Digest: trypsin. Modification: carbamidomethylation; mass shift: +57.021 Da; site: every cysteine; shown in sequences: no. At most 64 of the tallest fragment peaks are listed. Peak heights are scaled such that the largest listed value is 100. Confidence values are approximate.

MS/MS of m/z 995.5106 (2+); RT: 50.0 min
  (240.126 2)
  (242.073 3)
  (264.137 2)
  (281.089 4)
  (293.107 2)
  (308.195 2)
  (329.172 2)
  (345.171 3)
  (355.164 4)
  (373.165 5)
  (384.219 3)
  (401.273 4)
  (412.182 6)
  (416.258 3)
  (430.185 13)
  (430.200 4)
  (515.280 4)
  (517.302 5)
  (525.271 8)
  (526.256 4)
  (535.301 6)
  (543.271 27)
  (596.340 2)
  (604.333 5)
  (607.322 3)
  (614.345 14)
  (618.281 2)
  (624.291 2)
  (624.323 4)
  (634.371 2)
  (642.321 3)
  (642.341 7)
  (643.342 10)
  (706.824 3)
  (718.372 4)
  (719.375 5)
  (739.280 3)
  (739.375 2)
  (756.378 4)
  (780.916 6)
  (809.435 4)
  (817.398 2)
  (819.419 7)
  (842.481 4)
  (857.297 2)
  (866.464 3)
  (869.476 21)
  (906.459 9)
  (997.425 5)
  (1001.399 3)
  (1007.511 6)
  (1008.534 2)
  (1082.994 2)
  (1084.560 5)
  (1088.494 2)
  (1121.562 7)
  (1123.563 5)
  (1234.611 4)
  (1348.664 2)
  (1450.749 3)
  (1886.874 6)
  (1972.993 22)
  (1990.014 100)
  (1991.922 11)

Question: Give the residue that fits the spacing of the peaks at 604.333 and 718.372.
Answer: Between the peaks lies a gap of 114.039, matching asparagine (N), for which the residue mass is 114.043.

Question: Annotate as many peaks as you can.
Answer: 416.26 is y3 | 517.30 is y4 | 604.33 is y5 | 718.37 is y6 | 819.42 is y7 | 906.46 is y8 | 1007.51 is y9 | 1121.56 is y10 | 1234.61 is y11 | 1348.66 is y12 | 780.92 is y14²⁺ | 809.44 is y15²⁺ | 373.17 is b4 | 430.20 is b5 | 543.27 is b6 | 642.34 is b7 | 756.38 is b8 | 869.48 is b9 | 1084.56 is b11 | 242.07 is b3-H2O | 355.16 is b4-H2O | 412.18 is b5-H2O | 525.27 is b6-H2O | 624.32 is b7-H2O | 739.38 is b8-NH3 | 345.17 is a4 | 515.28 is a6 | 614.35 is a7 | 1990.01 is prec | 384.22 is int GIVN

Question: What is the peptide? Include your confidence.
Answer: DGSIGIVNINTSTNSTIQR (99%)